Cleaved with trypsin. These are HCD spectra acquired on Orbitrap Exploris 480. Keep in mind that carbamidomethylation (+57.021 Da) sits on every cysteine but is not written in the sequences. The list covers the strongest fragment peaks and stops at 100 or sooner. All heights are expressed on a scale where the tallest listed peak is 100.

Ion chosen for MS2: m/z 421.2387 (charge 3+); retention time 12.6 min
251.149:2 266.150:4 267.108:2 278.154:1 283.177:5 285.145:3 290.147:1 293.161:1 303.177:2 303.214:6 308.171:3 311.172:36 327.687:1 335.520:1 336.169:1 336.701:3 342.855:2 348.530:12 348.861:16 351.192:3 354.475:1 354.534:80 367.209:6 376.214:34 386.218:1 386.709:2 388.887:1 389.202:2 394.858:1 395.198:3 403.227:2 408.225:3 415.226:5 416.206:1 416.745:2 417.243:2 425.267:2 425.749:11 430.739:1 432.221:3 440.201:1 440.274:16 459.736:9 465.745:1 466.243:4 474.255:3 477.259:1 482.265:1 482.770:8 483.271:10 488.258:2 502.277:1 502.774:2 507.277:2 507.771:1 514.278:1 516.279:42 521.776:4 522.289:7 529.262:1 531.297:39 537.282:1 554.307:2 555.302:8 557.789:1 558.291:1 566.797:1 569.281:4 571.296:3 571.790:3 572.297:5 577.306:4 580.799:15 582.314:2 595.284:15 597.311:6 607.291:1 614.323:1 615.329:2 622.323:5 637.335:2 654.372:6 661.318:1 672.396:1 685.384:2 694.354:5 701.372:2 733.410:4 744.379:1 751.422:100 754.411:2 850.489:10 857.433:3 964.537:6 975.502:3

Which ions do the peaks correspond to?
y6 751.422, y9^3+ 354.534, y9^2+ 531.297, int(PNV) 311.172, y6^2+ 376.214, y3 440.274, y7^2+ 425.749, y7 850.489, y4 555.302, y8^2+ 482.770, y9-H2O^2+ 522.289, y5 654.372, y8 964.537, y2 303.214, y6-H2O^2+ 367.209, int(PNVPVD) 622.323, y6-H2O 733.410, int(PVDHK) 577.306, int(PNVP) 408.225, y8-NH3^2+ 474.255, y7-H2O^2+ 416.745, y4^2+ 278.154, y5^2+ 327.687

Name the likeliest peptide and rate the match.
SLPNVPVDHKR
Assignment confidence: high